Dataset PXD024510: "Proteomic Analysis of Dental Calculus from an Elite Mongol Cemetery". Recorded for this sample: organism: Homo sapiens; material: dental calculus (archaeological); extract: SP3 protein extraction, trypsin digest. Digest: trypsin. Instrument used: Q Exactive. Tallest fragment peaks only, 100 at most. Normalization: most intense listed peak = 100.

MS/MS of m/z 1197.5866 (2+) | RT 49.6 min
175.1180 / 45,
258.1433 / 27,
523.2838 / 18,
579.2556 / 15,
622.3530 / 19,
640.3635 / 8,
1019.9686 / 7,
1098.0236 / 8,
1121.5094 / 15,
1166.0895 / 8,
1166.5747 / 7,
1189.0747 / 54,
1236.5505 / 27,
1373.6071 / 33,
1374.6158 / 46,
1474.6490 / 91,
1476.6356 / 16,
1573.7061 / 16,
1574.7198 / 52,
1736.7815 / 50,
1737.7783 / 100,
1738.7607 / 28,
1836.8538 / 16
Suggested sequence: SLGVTTVYVTHDQTEALTMGDR
Chance of being right: 90%
Chemical formula: C101H164N28O37S
Mass error: +2.2 ppm
Backbone bonds with an ion: 9 of 21
Neutral mass: 2393.159 Da
Residues whose order the peaks leave open: S1-G3, V4-V7, Q13-L17, T18-D21
Identified fragments: 175.1180 (y1), 258.1433 (b3), 579.2556 (y5), 640.3635 (b7-H2O), 1121.5094 (y10), 1189.0747 (p-NH3++), 1236.5505 (y11), 1373.6071 (y12), 1374.6158 (y12 isotope), 1474.6490 (y13), 1573.7061 (y14), 1736.7815 (y15), 1737.7783 (y15 isotope)